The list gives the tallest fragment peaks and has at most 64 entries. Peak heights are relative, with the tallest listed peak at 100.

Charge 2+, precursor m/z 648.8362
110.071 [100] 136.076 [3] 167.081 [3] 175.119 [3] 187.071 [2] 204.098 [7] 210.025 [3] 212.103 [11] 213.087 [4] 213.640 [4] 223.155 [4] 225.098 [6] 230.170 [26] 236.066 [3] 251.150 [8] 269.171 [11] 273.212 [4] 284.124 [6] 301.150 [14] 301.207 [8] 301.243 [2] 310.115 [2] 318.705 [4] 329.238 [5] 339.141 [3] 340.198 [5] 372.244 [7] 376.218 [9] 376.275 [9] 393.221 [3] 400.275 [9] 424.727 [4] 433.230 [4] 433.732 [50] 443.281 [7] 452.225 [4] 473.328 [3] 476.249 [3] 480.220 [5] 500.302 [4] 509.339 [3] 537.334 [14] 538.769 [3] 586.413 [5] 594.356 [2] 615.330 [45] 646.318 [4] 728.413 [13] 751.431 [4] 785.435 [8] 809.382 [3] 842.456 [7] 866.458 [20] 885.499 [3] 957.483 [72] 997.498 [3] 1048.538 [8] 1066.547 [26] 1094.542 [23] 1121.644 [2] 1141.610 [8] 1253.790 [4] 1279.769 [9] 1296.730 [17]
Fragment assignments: immonium H (110.071), b9 (957.483), b5 (615.330), a10 (1066.547), whole tag (230.170), b10 (1094.542), b6 (728.413), b1 (301.207), HL internal (251.150), b7 (785.435), b3 (443.281), b2 (372.244), b8 (842.456), y3 (340.198), HL-CO internal (223.155), b4 (500.302), a1 (273.212), b10-H2O 2+ (538.769), GDH internal (310.115)
Interpretation: [TMT6plex]-AAAGDLGGDHLA
Reliability: 0.90
Alternatives: nothing close
Chemical formula: C52[13C]4H90N15[15N]O19
Calculated monoisotopic mass: 1295.6673 Da
Error: -7.3 ppm
Matched intensity: 55%
Backbone bonds with an ion: 10 of 11
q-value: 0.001
Protein match: 3-oxoacyl-[acyl-carrier-protein] reductase (CBR4, Q8N4T8)
Position in protein: 41-52
Species: Homo sapiens

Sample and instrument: The sample material stems from Homo sapiens. Conditions of this sample: material: esophageal biopsy; multiplexed: Barrett's esophagus, paired adjacent normal and non-Barrett's control biopsies. The proteins had been digested by trypsin. Mass spectrometer used: Q Exactive HF-X. These are deconvoluted peaks, so an ion of higher charge, the precursor included, can appear at its 1+ m/z.